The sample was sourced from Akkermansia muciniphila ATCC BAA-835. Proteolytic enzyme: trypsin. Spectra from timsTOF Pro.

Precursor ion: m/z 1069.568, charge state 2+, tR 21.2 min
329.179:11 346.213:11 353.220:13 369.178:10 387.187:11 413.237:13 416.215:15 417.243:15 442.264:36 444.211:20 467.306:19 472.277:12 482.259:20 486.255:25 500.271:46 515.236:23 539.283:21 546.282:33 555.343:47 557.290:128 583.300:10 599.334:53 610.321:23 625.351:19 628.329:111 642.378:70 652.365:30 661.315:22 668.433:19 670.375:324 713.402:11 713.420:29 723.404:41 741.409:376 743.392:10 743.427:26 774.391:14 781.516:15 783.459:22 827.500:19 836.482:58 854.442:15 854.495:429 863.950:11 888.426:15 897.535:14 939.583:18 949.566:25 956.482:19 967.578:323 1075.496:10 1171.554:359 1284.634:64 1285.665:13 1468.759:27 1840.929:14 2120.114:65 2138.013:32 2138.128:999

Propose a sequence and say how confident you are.
ILADSGIAIIPADNLDEAAQK
Estimated confidence: 0.99

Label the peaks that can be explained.
417.243	y4
546.282	y5
661.315	y6
774.391	y7
1171.554	y11
1284.634	y12
1468.759	y14
1840.929	y18
956.482	y19++
413.237	b4
500.271	b5
557.290	b6
670.375	b7
741.409	b8
854.495	b9
967.578	b10
329.179	y3-NH3
854.442	y17-H2O++
482.259	b5-H2O
539.283	b6-H2O
652.365	b7-H2O
723.404	b8-H2O
836.482	b9-H2O
949.566	b10-H2O
472.277	a5
642.378	a7
713.420	a8
939.583	a10
2138.128	p
387.187	LADS internal

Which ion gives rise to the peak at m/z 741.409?
m/z 741.409 is b8: the first 8 residues (ILADSGIA), charge 1+.